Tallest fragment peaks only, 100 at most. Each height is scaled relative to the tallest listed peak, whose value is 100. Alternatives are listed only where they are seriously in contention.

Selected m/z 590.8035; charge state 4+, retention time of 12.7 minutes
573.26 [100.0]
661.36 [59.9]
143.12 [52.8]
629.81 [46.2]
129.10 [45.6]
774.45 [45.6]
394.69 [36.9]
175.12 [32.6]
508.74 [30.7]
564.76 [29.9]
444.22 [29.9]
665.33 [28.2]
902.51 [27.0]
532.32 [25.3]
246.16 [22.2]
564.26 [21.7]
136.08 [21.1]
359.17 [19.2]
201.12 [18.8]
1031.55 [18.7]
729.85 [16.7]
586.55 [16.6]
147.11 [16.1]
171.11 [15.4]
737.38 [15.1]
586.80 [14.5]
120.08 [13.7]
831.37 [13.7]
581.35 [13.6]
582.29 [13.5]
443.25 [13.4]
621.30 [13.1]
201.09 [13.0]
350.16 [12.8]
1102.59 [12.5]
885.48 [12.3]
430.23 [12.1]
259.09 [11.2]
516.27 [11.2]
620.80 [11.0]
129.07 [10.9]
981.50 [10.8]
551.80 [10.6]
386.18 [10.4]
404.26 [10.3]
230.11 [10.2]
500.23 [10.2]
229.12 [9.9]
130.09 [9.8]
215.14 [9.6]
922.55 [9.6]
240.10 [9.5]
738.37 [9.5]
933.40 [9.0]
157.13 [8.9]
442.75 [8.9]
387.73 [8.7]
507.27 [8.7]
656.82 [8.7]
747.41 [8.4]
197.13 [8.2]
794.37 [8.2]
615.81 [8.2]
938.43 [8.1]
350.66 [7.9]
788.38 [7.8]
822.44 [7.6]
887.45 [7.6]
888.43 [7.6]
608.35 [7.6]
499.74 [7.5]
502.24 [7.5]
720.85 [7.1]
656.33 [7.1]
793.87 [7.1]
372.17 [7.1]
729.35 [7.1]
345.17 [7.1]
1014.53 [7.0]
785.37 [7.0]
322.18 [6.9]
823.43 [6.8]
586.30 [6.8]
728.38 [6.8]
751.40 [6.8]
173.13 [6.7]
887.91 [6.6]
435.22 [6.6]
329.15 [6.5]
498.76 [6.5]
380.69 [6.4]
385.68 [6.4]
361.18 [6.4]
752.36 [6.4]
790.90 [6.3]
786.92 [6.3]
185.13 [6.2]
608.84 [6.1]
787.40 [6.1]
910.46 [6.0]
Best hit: DLQESGLIFNKVEVAGEEPASK
Reliability: 90%
PTMs: none
Molecular formula: C103H166N26O37
Calculated mass: 2359.1907 Da
Error: -2.5 ppm
Bond coverage: 7 of 21
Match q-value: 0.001
Observed mass: 2359.185 Da
Peak assignments: 147.11 (y1), 359.17 (y7^2), 788.38 (y8), 394.69 (y8^2), 887.45 (y9), 444.22 (y9^2), 508.74 (y10^2), 229.12 (b2), 573.26 (b5), 737.38 (b13^2), 786.92 (b14^2), 822.44 (b15^2), 129.10 (y1-18), 130.09 (y1-17), 350.16 (y7-18^2), 350.66 (y7-17^2), 385.68 (y8-18^2), 386.18 (y8-17^2), 435.22 (y9-18^2), 499.74 (y10-18^2), 500.23 (y10-17^2), 885.48 (y17-18^2), 728.38 (b13-18^2), 201.12 (a2), 586.30 (p-18^4), 586.55 (p-17^4), 787.40 (p^3), 120.08 (imm(F)), 586.80 (p-17^4 13C)

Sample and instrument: Sample conditions: strain: H9c2. The enzyme used for digestion was trypsin. Fragmentation was carried out by HCD.